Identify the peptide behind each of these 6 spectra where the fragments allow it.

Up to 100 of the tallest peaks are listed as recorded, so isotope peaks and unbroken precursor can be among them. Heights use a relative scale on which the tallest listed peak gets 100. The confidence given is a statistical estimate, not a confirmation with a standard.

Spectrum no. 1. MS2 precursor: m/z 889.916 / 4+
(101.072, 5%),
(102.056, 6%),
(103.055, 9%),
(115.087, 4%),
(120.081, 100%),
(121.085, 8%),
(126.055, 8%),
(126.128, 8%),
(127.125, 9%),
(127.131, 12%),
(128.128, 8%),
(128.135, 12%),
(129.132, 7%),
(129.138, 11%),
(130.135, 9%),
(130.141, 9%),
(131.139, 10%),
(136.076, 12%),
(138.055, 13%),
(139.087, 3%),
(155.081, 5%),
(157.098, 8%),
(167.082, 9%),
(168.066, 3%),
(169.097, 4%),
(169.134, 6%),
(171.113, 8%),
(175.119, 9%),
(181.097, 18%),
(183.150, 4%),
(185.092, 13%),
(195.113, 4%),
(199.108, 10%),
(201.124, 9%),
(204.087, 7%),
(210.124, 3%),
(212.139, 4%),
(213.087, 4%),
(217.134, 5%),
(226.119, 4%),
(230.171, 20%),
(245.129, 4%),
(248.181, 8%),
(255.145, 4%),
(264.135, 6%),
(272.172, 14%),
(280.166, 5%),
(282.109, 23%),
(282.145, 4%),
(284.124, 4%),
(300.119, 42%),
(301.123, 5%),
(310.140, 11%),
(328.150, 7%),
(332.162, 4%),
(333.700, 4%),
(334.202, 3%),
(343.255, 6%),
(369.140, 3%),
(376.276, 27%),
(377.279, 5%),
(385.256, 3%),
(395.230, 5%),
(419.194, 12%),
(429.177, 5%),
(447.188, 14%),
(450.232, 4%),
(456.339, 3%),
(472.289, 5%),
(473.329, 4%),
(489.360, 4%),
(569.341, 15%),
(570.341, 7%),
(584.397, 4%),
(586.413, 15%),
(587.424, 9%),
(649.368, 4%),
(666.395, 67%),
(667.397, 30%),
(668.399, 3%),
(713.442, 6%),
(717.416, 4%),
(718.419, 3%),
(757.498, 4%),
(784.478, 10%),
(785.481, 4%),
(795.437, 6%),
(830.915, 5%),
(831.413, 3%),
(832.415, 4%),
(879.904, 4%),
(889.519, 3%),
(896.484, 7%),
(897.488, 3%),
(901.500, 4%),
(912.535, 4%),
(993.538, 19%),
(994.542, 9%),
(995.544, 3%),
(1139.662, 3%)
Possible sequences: no confident match

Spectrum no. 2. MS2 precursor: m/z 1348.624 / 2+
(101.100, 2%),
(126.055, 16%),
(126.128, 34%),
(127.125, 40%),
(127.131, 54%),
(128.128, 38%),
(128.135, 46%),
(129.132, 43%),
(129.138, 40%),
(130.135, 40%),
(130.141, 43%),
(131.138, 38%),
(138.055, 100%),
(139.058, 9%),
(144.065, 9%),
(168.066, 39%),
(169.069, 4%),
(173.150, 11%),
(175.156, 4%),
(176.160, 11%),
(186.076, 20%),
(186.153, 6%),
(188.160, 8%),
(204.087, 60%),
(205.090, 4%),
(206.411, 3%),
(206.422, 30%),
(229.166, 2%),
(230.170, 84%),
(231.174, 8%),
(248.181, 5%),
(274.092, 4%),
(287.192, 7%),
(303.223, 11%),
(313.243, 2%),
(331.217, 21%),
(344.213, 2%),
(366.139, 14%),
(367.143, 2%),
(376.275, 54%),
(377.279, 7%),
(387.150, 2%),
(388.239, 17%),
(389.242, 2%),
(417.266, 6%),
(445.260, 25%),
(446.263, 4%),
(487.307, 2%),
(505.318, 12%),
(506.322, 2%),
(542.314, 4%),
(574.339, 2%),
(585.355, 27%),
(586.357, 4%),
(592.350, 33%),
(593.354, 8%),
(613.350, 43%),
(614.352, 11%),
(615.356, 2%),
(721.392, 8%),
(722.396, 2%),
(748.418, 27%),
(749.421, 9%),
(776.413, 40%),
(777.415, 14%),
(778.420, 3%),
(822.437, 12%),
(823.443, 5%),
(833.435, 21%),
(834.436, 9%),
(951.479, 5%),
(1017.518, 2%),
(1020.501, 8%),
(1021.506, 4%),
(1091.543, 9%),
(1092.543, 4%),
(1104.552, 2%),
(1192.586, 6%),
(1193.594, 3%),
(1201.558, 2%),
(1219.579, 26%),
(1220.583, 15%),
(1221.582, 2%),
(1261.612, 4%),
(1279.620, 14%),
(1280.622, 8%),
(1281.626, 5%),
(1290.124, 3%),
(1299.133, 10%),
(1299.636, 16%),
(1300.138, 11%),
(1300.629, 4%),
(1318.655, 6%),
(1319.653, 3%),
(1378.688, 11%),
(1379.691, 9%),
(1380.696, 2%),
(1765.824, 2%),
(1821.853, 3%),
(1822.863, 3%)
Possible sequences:
#1 (tmt)-TGGPAYGPSSDVSTAS(ph)ETESEK(tmt) via the M+1 peak: 98%
Peaks accounted for: 230.170 (intact tag), 127.131 (reporter), 376.275 (y1), 128.135 (reporter), 129.132 (reporter), 130.141 (reporter), 613.350 (b5), 129.138 (reporter), 776.413 (b6), 127.125 (reporter), 130.135 (reporter), 131.138 (reporter), 128.128 (reporter), 126.128 (reporter), 592.350 (y3), 585.355 (a5), 748.418 (a6), 1219.579 (b11), 445.260 (b3), 833.435 (b7), 331.217 (b1), 388.239 (b2), 1299.636 (prec-H3PO4²⁺ iso1), 1220.583 (b11 iso1), 1279.620 (y10-H3PO4), 777.415 (b6 iso1), 822.437 (y5), 505.318 (y2), 614.352 (b5 iso1), 1300.138 (prec-H3PO4²⁺ iso2), 1378.688 (y11-H3PO4), 303.223 (a1), 1299.133 (prec-H3PO4²⁺), 1091.543 (y8-H3PO4), 749.421 (a6 iso1), 1379.691 (y11-H3PO4 iso1), 834.436 (b7 iso1), 721.392 (y4), 593.354 (y3 iso1), 231.174 (intact tag iso1), 1280.622 (y10-H3PO4 iso1), 1020.501 (y7-H3PO4), 377.279 (y1 iso1), 1318.655 (b12), 1192.586 (y9-H3PO4), 417.266 (a3), 823.443 (y5 iso1), 1281.626 (y10-H3PO4 iso2), 951.479 (y6), 586.357 (a5 iso1), 542.314 (b4), 446.263 (b3 iso1), 1021.506 (y7-H3PO4 iso1), 1092.543 (y8-H3PO4 iso1), 1300.629 (prec-H3PO4²⁺ iso3), 1319.653 (b12 iso1), 1822.863 (y16-H3PO4 iso1), 778.420 (b6 iso2), 1821.853 (y16-H3PO4), 1193.594 (y9-H3PO4 iso1), 387.150 (int. PSSD), 1221.582 (b11 iso2), 487.307 (y2-H2O), 722.396 (y4 iso1), 1104.552 (b10), 615.356 (b5 iso2), 1201.558 (b11-H2O), 389.242 (b2 iso1), 1380.696 (y11-H3PO4 iso2), 506.322 (y2 iso1), 1017.518 (b9), 574.339 (y3-H2O)

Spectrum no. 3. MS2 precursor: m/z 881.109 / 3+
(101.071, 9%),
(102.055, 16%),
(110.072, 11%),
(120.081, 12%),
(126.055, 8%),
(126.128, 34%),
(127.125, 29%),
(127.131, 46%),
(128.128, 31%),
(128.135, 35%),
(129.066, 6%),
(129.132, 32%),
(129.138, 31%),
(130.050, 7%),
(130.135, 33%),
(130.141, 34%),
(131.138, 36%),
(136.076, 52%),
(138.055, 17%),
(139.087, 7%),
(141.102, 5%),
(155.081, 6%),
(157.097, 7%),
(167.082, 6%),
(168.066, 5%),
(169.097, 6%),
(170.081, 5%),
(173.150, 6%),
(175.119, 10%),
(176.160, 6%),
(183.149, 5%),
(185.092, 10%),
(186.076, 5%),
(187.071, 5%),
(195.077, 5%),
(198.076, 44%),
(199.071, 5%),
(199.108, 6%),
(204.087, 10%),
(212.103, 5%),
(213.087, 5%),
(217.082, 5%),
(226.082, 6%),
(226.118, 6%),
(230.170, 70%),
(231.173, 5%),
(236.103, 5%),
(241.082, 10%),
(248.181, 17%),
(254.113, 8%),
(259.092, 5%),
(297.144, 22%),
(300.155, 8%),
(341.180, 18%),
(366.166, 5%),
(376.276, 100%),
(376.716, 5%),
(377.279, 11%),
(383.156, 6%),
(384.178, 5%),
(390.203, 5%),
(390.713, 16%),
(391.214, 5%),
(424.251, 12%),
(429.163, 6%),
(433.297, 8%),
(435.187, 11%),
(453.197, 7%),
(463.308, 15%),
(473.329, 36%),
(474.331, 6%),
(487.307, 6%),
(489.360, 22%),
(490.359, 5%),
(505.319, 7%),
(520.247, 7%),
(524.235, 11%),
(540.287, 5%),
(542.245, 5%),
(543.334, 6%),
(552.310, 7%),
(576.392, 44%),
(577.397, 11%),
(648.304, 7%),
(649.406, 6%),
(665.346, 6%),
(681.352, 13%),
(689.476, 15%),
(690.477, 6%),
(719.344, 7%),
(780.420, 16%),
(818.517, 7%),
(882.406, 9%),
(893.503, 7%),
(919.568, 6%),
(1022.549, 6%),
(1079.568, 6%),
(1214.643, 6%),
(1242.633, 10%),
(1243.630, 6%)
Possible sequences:
#1 (tmt)-GHQEVLEGYPS(ph)SETELSLK(tmt): 50%
#2 (tmt)-GHQEVLEGYPSS(ph)ETELSLK(tmt): 35%
#3 (tmt)-GHQEVLEGY(ph)PSSETELSLK(tmt): 10%
Peaks accounted for (first sequence): 376.276 (y1), 230.170 (intact tag), 136.076 (Imm-Y), 127.131 (reporter), 576.392 (y3), 131.138 (reporter), 128.135 (reporter), 130.141 (reporter), 126.128 (reporter), 130.135 (reporter), 129.132 (reporter), 129.138 (reporter), 128.128 (reporter), 127.125 (reporter), 489.360 (y2), 341.180 (b4²⁺), 102.055 (Imm-E), 390.713 (b5²⁺), 780.420 (b5), 689.476 (y4), 681.352 (b4), 424.251 (b2), 110.072 (Imm-H), 577.397 (y3 iso1), 377.279 (y1 iso1), 1242.633 (b9), 101.071 (Imm-Q), 300.155 (int. LEG), 893.503 (b6), 818.517 (y5), 552.310 (b3), 1022.549 (b7), 1079.568 (b8), 1243.630 (b9 iso1), 690.477 (y4 iso1), 919.568 (y6), 1214.643 (a9), 490.359 (y2 iso1), 540.287 (b8²⁺), 391.214 (b5²⁺ iso1), 231.173 (intact tag iso1)

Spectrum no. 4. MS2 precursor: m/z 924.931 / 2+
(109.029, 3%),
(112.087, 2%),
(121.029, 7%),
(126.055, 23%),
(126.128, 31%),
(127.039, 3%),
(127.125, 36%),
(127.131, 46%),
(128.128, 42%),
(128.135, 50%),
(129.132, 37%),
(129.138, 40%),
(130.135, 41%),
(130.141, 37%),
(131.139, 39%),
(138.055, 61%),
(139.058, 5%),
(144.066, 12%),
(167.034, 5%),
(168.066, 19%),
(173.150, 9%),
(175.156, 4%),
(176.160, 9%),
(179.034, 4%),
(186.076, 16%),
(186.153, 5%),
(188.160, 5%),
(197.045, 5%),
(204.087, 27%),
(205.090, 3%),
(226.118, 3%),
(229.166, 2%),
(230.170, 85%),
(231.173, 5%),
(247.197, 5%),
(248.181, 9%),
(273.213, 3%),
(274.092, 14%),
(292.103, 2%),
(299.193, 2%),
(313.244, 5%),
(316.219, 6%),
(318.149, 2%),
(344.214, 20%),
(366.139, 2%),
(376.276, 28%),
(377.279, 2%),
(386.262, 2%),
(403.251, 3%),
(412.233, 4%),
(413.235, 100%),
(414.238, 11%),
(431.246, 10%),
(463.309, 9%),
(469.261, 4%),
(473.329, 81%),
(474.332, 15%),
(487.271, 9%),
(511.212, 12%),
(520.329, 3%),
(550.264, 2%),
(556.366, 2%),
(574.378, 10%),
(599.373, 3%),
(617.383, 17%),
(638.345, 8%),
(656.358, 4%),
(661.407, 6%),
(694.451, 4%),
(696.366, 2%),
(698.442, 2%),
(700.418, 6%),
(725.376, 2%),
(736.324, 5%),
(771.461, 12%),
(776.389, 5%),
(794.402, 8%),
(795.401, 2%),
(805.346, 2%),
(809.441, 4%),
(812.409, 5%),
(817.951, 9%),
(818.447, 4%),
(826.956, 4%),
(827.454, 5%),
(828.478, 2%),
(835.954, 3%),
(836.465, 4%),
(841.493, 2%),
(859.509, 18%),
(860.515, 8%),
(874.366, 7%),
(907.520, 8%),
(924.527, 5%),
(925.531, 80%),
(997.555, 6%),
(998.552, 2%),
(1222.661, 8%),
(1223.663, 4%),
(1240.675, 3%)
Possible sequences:
#1 (tmt)-NS(ph)PQSS(ph)PTSTPK(tmt): 95%
Peaks accounted for: 413.235 (b2-H3PO4), 230.170 (intact tag), 473.329 (y2), 128.135 (reporter), 127.131 (reporter), 128.128 (reporter), 130.135 (reporter), 129.138 (reporter), 131.139 (reporter), 129.132 (reporter), 130.141 (reporter), 127.125 (reporter), 126.128 (reporter), 376.276 (y1), 344.214 (b1), 859.509 (y6), 474.332 (y2 iso1), 511.212 (b2), 414.238 (b2-H3PO4 iso1), 574.378 (y3), 638.345 (b4-H3PO4), 860.515 (y6 iso1), 661.407 (y4), 316.219 (a1), 736.324 (b4), 231.173 (intact tag iso1), 1240.675 (y10-H3PO4), 377.279 (y1 iso1), 725.376 (b5-H3PO4), 805.346 (b5-H2O), 841.493 (y6-H2O), 556.366 (y3-H2O)

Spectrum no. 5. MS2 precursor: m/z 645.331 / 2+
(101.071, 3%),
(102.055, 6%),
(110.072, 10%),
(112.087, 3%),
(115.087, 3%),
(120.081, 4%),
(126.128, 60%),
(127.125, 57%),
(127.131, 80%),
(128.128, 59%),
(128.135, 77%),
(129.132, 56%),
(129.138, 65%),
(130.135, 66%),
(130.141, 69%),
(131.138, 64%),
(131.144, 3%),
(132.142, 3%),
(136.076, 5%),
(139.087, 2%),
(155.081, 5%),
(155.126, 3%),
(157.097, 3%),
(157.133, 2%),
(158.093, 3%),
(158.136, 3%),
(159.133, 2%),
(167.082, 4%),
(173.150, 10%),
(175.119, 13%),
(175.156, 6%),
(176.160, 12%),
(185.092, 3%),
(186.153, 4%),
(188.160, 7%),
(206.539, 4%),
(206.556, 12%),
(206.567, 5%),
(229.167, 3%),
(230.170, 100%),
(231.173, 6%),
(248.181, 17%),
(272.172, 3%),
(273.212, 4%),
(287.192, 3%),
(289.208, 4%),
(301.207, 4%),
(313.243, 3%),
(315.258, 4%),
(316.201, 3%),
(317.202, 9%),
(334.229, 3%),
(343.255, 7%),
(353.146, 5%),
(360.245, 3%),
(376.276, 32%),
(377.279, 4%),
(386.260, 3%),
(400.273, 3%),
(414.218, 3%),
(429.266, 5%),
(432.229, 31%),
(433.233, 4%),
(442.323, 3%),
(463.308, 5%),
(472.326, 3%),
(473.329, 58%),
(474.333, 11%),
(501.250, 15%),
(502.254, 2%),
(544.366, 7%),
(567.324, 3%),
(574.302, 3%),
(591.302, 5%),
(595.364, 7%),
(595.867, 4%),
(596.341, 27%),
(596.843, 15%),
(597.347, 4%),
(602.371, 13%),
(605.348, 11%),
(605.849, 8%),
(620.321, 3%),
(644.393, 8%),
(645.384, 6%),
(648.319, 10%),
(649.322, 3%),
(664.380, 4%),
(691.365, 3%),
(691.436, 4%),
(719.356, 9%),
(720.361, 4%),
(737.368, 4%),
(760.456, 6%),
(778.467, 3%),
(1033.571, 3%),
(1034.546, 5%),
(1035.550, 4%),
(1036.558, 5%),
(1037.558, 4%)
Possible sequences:
#1 (tmt)-SDS(ph)FAPK(tmt): 99%
Peaks accounted for: 230.170 (intact tag), 127.131 (reporter), 128.135 (reporter), 130.141 (reporter), 130.135 (reporter), 129.138 (reporter), 131.138 (reporter), 126.128 (reporter), 128.128 (reporter), 473.329 (y2), 127.125 (reporter), 129.132 (reporter), 376.276 (y1), 432.229 (b2), 596.341 (prec-H3PO4²⁺), 501.250 (b3-H3PO4), 596.843 (prec-H3PO4²⁺ iso1), 474.333 (y2 iso1), 648.319 (b4-H3PO4), 317.202 (b1), 719.356 (b5-H3PO4), 544.366 (y3), 231.173 (intact tag iso1), 760.456 (y5-H3PO4), 377.279 (y1 iso1), 289.208 (a1), 691.436 (y4), 597.347 (prec-H3PO4²⁺ iso2), 120.081 (Imm-F), 433.233 (b2 iso1), 720.361 (b5-H3PO4 iso1), 132.142 (reporter iso1), 649.322 (b4-H3PO4 iso1), 414.218 (b2-H2O), 131.144 (reporter), 502.254 (b3-H3PO4 iso1)

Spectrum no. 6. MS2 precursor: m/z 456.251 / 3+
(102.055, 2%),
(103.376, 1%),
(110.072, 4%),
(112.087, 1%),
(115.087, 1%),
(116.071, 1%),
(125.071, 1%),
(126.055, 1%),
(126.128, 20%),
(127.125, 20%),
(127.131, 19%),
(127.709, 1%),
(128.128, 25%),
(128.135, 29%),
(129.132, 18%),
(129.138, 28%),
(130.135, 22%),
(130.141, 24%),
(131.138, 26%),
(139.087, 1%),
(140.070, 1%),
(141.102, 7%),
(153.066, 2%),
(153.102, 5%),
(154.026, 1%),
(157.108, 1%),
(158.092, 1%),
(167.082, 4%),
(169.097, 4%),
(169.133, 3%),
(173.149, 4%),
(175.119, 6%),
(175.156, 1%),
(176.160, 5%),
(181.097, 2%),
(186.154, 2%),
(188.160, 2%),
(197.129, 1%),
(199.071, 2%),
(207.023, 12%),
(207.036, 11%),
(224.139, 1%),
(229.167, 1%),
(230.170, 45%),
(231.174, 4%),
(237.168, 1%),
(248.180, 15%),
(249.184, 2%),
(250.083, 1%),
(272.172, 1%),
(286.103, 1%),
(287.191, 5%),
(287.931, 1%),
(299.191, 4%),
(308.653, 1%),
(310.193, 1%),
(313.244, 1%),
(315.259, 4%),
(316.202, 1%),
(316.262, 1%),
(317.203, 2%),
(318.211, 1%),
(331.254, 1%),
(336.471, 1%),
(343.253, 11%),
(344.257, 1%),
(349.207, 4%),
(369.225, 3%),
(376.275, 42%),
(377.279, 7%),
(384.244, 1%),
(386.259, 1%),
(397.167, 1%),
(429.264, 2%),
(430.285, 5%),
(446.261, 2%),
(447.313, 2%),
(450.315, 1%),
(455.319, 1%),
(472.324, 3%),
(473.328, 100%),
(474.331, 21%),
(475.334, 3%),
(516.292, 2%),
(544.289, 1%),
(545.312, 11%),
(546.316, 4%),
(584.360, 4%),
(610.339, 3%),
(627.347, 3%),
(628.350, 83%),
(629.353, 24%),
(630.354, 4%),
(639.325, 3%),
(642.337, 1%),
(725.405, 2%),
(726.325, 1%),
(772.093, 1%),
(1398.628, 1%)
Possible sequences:
#1 (tmt)-LSDT(ph)PAPK(tmt): 99%
Peaks accounted for: 473.328 (y2), 628.350 (b4-H3PO4), 230.170 (intact tag), 376.275 (y1), 128.135 (reporter), 129.138 (reporter), 131.138 (reporter), 128.128 (reporter), 629.353 (b4-H3PO4 iso1), 130.141 (reporter), 130.135 (reporter), 474.331 (y2 iso1), 126.128 (reporter), 127.125 (reporter), 127.131 (reporter), 129.132 (reporter), 545.312 (b3), 343.253 (b1), 141.102 (int. PA-CO), 377.279 (y1 iso1), 430.285 (b2), 315.259 (a1), 630.354 (b4-H3PO4 iso2), 169.097 (int. PA), 546.316 (b3 iso1), 231.174 (intact tag iso1), 475.334 (y2 iso2), 725.405 (b5-H3PO4), 344.257 (b1 iso1), 237.168 (y2²⁺), 726.325 (b4), 455.319 (y2-H2O), 316.262 (a1 iso1)

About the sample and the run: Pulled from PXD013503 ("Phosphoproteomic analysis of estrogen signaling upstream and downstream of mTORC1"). The sample was sourced from Homo sapiens. Source instrument: Q Exactive.